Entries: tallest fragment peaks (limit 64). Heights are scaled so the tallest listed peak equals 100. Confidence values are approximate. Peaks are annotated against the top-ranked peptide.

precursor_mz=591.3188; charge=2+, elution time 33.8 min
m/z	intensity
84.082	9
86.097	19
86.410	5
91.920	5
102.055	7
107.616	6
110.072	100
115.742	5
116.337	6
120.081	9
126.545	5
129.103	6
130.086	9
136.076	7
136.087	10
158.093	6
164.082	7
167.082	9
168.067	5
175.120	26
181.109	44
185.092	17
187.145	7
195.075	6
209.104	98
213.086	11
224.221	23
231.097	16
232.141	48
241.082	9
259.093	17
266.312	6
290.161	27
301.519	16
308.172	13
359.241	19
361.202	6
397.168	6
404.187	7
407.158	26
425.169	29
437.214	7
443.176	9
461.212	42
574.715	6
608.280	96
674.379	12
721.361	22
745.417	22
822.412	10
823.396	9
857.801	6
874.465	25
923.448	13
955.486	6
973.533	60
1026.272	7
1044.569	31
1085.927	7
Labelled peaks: {"imm(L/I)": 86.097, "imm(E)": 102.055, "imm(H)": 110.072, "y1-NH3": 158.093, "y1": 175.120, "a2": 181.109, "b2": 209.104, "b3-H2O": 290.161, "b3": 308.172, "y3": 359.241, "b4": 437.214, "y6": 674.379, "y7": 745.417, "b8": 823.396, "y8": 874.465, "y9": 973.533, "y10": 1044.569}
Likeliest peptide: HAVEALSDALR
Match probability: 99%
Lower-ranked matches: none
Chemical formula: C50H84N16O17; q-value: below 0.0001; Order not shown by the fragments: L6-D8, A9-L10
Another precursor seems to contribute: EETTIFGGDGR (2+), giving y2 232.141, b2 259.093, y4 404.187, y5 461.212, y6 608.280, y7 721.361, y8 822.412

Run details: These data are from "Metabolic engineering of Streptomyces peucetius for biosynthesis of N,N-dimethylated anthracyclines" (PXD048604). The sample derives from Streptomyces peucetius subsp. caesius. For digestion, trypsin was used. The fragmentation method was HCD, and the measurements were made on Q Exactive HF.